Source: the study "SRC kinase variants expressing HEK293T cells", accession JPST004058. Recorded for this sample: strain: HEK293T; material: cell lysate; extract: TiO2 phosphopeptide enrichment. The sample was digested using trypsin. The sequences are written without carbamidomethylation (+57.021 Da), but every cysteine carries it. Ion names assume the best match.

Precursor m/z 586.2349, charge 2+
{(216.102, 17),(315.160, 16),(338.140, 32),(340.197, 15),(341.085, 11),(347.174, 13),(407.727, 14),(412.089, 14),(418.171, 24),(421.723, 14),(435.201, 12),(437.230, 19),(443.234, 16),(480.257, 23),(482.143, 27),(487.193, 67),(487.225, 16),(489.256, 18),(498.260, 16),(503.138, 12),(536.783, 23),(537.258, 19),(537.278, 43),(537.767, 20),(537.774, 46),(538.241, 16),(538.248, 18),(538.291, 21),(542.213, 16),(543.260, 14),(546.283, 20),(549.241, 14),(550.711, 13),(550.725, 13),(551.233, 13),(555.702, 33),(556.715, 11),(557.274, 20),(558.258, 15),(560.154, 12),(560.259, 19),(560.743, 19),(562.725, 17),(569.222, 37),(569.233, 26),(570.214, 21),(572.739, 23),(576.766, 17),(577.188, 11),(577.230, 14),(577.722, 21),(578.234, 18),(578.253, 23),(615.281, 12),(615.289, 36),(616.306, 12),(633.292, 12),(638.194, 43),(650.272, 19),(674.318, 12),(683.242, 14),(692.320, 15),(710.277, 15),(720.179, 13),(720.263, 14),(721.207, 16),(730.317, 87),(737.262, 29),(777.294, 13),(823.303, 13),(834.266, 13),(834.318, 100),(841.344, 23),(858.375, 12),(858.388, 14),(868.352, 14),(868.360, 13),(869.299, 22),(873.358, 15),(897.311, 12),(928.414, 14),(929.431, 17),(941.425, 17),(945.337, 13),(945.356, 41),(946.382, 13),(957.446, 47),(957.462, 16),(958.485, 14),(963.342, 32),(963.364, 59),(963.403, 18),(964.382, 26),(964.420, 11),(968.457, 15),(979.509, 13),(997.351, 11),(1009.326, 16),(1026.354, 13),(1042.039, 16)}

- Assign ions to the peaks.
  435.201 [y3 +CQK]; 777.294 [y5 +Y[+79.9663]V]; 834.318 [y6 +G]; 963.364 [y7 +E]; 550.711 [y8²⁺ +H]; 338.140 [b3 +AHE]; 638.194 [b5 +GY[+79.9663]]; 737.262 [b6 +V]; 418.171 [y3-NH3]; 945.356 [y7-H2O]; 577.230 [p-H2O²⁺]; 577.722 [p-NH3²⁺]

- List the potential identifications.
  AHEGY[+79.9663]VCQK (0.99)

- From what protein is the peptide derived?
  Transcription factor IIIA (GTF3A, Q92664), residues 185 to 193.

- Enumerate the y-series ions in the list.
  y3, y5, y6, y7 and y8.

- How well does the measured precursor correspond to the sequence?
  Error in ppm: +2.0 (calculated m/z 586.2337).